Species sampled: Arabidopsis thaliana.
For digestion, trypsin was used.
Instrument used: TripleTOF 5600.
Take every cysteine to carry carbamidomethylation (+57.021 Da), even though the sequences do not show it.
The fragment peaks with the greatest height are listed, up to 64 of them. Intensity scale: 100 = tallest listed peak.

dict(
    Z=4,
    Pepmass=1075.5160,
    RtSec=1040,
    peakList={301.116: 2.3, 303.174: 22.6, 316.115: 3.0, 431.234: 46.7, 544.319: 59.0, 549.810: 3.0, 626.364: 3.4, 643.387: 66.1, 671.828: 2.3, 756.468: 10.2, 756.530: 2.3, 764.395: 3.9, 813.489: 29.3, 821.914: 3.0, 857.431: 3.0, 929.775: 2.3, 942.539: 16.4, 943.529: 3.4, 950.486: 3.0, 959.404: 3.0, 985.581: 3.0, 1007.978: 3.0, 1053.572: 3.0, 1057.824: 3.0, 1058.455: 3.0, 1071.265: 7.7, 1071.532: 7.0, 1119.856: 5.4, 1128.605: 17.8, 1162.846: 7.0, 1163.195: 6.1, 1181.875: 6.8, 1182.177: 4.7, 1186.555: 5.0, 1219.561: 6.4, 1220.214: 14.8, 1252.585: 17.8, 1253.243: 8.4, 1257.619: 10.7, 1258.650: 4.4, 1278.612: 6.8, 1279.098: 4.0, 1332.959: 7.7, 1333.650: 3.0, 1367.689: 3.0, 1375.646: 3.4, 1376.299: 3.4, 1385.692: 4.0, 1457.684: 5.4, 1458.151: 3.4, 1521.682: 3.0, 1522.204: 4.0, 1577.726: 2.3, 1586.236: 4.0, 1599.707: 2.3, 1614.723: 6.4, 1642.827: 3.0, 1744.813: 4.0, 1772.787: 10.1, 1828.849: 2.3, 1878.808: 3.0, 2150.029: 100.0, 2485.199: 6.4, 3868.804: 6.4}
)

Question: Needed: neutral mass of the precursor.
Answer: In daltons, 4298.035, from (m/z − 1.00728) × 4.

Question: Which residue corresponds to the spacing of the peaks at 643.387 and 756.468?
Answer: A difference of 113.081 is observed; it matches leucine or isoleucine (L/I), residue mass 113.084.

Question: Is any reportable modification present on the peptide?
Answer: No, none to report.

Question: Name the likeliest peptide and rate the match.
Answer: KKPTESSLLNNESVDAGEDLDEIANDEQEGEEGIVLQQR
Posterior probability: 0.99

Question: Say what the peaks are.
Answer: 2150.03 -> prec(2+), 643.39 -> y(5), 544.32 -> y(4), 431.23 -> y(3), 813.49 -> y(7), 303.17 -> y(2), 1128.61 -> y(10), 1252.59 -> b(35)(3+), 942.54 -> y(8), 1257.62 -> y(11), 756.47 -> y(6), 1071.27 -> prec-17(4+), 1332.96 -> b(37)(3+), 1162.85 -> b(32)(3+), 1181.88 -> b(33)(3+), 1278.61 -> b(24)(2+), 1219.56 -> b(34)(3+), 1614.72 -> b(30)(2+), 2485.20 -> b(23), 3868.80 -> b(36), 1457.68 -> b(27)(2+), 1119.86 -> b(31)(3+), 1186.56 -> b(22)(2+), 1385.69 -> y(12), 1586.24 -> b(29)(2+), 764.40 -> b(14)(2+), 626.36 -> y(5)-17, 1375.65 -> b(38)(3+), 316.12 -> internal EGE, 549.81 -> b(10)(2+), 821.91 -> b(15)(2+), 857.43 -> b(16)(2+), 950.49 -> b(18)(2+), 1007.98 -> b(19)(2+), 1053.57 -> y(9)-18, 1057.82 -> b(29)(3+), 1367.69 -> y(12)-18, 1521.68 -> b(28)(2+), 1642.83 -> b(15), 301.12 -> internal AND, 1577.73 -> b(29)-17(2+), 1828.85 -> b(34)(2+)

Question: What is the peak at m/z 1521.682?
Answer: Ion: b(28)(2+). m/z: 1521.682. Corresponds to the first 28 residues (KKPTESSLLNNESVDAGEDLDEIANDEQ), charge 2+.